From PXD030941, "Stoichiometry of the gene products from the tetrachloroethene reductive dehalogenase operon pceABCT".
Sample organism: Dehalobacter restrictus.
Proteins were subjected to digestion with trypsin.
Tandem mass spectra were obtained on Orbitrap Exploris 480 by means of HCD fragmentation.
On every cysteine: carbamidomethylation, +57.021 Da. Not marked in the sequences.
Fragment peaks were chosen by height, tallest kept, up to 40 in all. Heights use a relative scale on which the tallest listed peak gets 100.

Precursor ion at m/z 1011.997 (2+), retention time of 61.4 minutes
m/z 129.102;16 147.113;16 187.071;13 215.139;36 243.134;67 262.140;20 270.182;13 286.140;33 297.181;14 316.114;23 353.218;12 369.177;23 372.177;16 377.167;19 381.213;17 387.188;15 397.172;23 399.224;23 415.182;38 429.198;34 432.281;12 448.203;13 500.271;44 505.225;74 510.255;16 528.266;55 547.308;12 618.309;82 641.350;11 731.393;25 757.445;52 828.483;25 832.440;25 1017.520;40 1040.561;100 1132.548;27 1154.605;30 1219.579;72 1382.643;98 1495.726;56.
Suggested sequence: IEEGVIYSDGQTILGADDK - 0.99
Modifications: none; Chemical formula: C87H139N21O34; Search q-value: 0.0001; Taxon: Dehalobacter restrictus; Observed mass: 2021.979 Da; Order taken from the database: I1-E2, G10-Q11
Assignments:
y1-H2O: 129.102
y1: 147.113
EG internal: 187.071
a2: 215.139
b2: 243.134
y2: 262.140
GVI internal: 270.182
EGV internal: 286.140
EEG internal: 316.114
b3: 372.177
y3: 377.167
EGVI internal: 399.224
EEGV internal: 415.182
b4: 429.198
y4: 448.203
a5: 500.271
y5: 505.225
b5-H2O: 510.255
b5: 528.266
y6: 618.309
b6: 641.350
y7: 731.393
y8: 832.440
y10: 1017.520
y11: 1132.548
y12: 1219.579
y13: 1382.643
y14: 1495.726